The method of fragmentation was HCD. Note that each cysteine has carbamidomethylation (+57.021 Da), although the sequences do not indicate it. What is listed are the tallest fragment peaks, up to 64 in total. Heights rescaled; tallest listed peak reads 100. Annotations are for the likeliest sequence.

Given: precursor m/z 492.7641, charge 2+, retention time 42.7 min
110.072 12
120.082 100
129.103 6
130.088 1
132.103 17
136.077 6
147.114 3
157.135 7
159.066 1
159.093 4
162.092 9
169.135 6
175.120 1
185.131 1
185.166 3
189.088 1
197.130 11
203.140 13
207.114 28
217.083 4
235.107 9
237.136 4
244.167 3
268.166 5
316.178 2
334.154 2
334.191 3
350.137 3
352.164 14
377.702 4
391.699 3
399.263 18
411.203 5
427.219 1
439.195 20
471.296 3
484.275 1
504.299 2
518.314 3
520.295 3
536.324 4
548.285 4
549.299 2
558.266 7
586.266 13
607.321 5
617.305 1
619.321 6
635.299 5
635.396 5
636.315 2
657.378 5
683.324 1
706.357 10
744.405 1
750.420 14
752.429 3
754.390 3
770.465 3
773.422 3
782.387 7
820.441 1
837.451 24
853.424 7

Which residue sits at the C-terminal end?
Leucine or isoleucine, symbol L/I.

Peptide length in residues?
It has 9 residues.

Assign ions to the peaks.
132.10 [y1], 203.14 [y2], 399.26 [y4], 536.32 [y5], 635.40 [y6], 750.42 [y7], 837.45 [y8], 235.11 [b2], 350.14 [b3], 586.27 [b5], 683.32 [b6], 782.39 [b7], 391.70 [b7(2+)], 853.42 [b8], 427.22 [b8(2+)], 185.13 [y2-18], 207.11 [a2], 754.39 [a7], 169.14 [internal PV-28], 197.13 [internal PV], 237.14 [internal VH], 268.17 [internal PVA], 334.19 [internal VHP], 352.16 [internal DVH], 439.20 [internal SDVH], 110.07 [imm(H)], 120.08 [imm(F)]

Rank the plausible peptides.
FSDVHPVAL
Estimated probability: 0.99
Other possibilities: none

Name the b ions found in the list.
b2, b3, b5, b6, b7 and b8.